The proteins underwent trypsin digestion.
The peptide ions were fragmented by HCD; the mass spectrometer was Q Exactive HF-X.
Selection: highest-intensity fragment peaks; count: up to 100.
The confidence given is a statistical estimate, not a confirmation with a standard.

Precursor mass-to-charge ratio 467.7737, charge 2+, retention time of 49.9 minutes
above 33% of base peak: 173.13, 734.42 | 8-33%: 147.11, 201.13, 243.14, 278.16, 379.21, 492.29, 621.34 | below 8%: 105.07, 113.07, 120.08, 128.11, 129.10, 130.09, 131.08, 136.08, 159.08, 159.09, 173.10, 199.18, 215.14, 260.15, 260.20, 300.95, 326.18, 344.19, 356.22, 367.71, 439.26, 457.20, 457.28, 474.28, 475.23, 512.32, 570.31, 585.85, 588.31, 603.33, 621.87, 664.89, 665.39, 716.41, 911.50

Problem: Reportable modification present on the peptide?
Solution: None.

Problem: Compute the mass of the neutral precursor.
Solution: 933.533 Da. Working: subtract the proton mass 1.00728 from the m/z, then multiply by 2.

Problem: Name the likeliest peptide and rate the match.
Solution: SIIELTMK, confident

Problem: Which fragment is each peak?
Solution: [(147.11, "y1"), (278.16, "y2"), (379.21, "y3"), (492.29, "y4"), (621.34, "y5"), (734.42, "y6"), (367.71, "y6^2"), (201.13, "b2"), (129.10, "y1-H2O"), (130.09, "y1-NH3"), (260.15, "y2-H2O"), (474.28, "y4-H2O"), (603.33, "y5-H2O"), (716.41, "y6-H2O"), (173.13, "a2"), (215.14, "int LT"), (243.14, "int IE"), (326.18, "int ELT-H2O"), (344.19, "int ELT"), (356.22, "int IIE"), (475.23, "int ELTM")]

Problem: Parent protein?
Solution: ATP-dependent Clp protease ATP-binding subunit ClpX (clpX, A0AB35FYZ7, Leuconostoc gelidum), residues 375 to 382; the same sequence is also encoded elsewhere (other genes: 1).

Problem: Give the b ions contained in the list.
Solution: b2.

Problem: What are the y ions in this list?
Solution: y1, y2, y3, y4, y5 and y6.